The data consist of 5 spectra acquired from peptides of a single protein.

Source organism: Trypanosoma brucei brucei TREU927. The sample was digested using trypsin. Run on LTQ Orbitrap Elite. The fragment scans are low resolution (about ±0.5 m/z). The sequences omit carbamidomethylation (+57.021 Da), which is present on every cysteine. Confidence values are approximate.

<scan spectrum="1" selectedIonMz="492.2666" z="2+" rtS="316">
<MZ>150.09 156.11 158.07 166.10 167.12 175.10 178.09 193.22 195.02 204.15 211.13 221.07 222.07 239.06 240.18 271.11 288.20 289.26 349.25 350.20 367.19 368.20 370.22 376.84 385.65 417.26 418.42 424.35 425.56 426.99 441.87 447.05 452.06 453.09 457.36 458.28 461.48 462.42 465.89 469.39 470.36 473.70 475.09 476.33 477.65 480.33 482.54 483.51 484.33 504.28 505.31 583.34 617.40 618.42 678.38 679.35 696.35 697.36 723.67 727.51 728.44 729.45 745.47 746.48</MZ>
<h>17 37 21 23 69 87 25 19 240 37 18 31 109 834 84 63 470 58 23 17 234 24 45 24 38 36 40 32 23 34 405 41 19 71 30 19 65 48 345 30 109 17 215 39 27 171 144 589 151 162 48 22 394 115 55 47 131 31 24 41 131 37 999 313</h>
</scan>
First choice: THQLSELR
Certainty: very high
Interpreted peaks: 745.47 y(6), 239.06 b(2), 483.51 precursor-H2O++, 288.20 y(2), 441.87 y(7)++, 617.40 y(5), 746.48 y(6) isotope, 367.19 b(3), 480.33 b(4), 504.28 y(4), 728.44 y(6)-NH3, 696.35 b(6), 618.42 y(5) isotope, 222.07 b(2)-NH3, 175.10 y(1), 678.38 b(6)-H2O, 505.31 y(4) isotope, 727.51 y(6)-H2O, 729.45 y(6)-NH3 isotope, 417.26 y(3), 221.07 b(2)-H2O, 697.36 b(6) isotope, 368.20 b(3) isotope, 349.25 b(3)-H2O, 158.07 y(1)-NH3, 211.13 a(2)

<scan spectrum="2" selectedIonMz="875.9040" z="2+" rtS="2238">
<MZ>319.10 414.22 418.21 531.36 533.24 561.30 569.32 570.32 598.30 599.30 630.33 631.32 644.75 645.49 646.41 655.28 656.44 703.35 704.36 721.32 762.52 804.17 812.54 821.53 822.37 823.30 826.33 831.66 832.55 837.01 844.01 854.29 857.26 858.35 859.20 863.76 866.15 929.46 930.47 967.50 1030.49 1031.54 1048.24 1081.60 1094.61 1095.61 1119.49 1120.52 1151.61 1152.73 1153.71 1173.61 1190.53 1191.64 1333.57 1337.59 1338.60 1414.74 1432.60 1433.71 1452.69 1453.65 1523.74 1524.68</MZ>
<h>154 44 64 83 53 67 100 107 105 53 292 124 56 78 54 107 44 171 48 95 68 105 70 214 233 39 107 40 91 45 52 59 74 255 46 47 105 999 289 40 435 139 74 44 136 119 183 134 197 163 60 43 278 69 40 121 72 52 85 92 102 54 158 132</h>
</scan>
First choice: VQADFCTPEGDLVSGR
Certainty: very high
Interpreted peaks: 929.46 y(9), 1030.49 y(10), 930.47 y(9) isotope, 1190.53 y(11), 822.37 b(7), 703.35 y(7), 1523.74 y(14), 319.10 y(3), 1031.54 y(10) isotope, 1524.68 y(14) isotope, 1337.59 y(12), 826.33 y(15)++, 804.17 b(7)-H2O, 1452.69 y(13), 721.32 b(6), 1433.71 b(13) isotope, 832.55 y(8), 1432.60 b(13), 531.36 y(5), 1338.60 y(12) isotope, 1191.64 y(11) isotope, 762.52 y(14)++, 561.30 b(5), 418.21 y(4), 1453.65 y(13) isotope, 533.24 a(5), 1414.74 b(13)-H2O, 414.22 b(4), 1173.61 y(11)-NH3, 1333.57 b(12), 823.30 b(7) isotope

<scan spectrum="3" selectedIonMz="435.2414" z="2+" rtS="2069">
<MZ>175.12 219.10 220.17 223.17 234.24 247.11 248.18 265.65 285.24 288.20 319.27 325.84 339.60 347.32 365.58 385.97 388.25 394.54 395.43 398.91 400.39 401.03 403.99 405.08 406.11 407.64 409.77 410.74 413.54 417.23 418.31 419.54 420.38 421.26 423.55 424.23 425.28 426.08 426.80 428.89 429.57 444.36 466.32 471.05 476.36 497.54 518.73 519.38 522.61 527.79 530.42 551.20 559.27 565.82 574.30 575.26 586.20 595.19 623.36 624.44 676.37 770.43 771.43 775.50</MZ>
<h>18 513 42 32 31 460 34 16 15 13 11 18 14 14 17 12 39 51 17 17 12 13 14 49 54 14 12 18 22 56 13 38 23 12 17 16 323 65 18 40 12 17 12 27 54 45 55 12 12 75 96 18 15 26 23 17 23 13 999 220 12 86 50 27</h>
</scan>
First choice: VFFELSK
Certainty: very high
Interpreted peaks: 623.36 y(5), 219.10 a(2), 247.11 b(2), 624.44 y(5) isotope, 770.43 y(6), 476.36 y(4), 771.43 y(6) isotope, 234.24 y(2)

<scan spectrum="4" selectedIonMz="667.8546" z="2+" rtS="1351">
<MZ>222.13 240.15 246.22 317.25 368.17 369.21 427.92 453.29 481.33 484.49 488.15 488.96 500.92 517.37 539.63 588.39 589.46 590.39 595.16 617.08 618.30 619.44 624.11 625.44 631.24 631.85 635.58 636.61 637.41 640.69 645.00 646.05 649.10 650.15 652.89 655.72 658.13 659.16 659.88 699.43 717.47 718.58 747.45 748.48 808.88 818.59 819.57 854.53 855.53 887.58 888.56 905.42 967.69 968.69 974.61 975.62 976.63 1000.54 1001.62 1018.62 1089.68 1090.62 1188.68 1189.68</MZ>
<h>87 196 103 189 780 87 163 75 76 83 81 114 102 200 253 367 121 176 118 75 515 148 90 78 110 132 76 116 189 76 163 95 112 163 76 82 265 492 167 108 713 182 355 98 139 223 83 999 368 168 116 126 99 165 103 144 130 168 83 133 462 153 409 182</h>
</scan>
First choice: [-17.0265]-QQQLHEASLAVK
Certainty: very high
Interpreted peaks: 854.53 y(8), 368.17 b(3), 717.47 y(7), 618.30 b(5), 659.16 precursor-H2O++, 1089.68 b(10), 1188.68 b(11), 855.53 y(8) isotope, 588.39 y(6), 747.45 b(6), 517.37 y(5), 240.15 b(2), 317.25 y(3), 718.58 y(7) isotope, 1189.68 b(11) isotope, 590.39 a(5), 1000.54 b(9)-H2O, 427.92 y(8)++, 1090.62 b(10) isotope, 619.44 b(5) isotope, 1018.62 b(9), 905.42 b(8), 589.46 y(6) isotope, 699.43 y(7)-H2O, 246.22 y(2), 967.69 y(9), 748.48 b(6) isotope, 369.21 b(3) isotope, 222.13 b(2)-H2O, 1001.62 b(9)-H2O isotope, 484.49 y(9)++, 481.33 b(4), 453.29 a(4)

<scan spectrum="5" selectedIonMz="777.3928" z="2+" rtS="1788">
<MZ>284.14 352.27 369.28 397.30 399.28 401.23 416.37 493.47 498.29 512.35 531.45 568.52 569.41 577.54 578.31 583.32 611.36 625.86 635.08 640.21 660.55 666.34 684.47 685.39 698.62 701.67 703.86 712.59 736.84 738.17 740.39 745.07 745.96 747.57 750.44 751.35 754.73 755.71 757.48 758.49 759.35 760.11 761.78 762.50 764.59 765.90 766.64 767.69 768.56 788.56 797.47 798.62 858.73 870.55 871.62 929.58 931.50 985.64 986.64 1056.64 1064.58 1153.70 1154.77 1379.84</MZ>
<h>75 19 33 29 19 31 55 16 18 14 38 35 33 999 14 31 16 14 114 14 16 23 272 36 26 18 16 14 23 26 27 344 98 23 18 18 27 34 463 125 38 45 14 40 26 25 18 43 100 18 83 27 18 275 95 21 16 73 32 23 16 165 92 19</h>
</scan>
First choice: GEVDPADLPEDLKR
Certainty: very high
Interpreted peaks: 577.54 y(10)++, 757.48 y(6), 870.55 y(7), 684.47 y(12)++ or b(7), 1153.70 y(10), 758.49 y(6) isotope, 635.08 y(11)++, 768.56 precursor-H2O++, 871.62 y(7) isotope, 1154.77 y(10) isotope, 797.47 b(8), 985.64 y(8), 416.37 y(3), 531.45 y(4), 568.52 y(10)-H2O++, 986.64 y(8) isotope, 401.23 b(4), 798.62 b(8) isotope, 666.34 b(7)-H2O, 1056.64 y(9), 498.29 b(5)

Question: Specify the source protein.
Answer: Methyltransferase (Tb11.02.2710, Q385R2).

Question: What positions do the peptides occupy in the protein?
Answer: VFFELSK (271-277), THQLSELR (330-337), GEVDPADLPEDLKR (365-378), QQQLHEASLAVK (678-689), VQADFCTPEGDLVSGR (832-847).

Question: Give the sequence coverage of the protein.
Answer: 5% of the sequence (57 out of 1041 residues).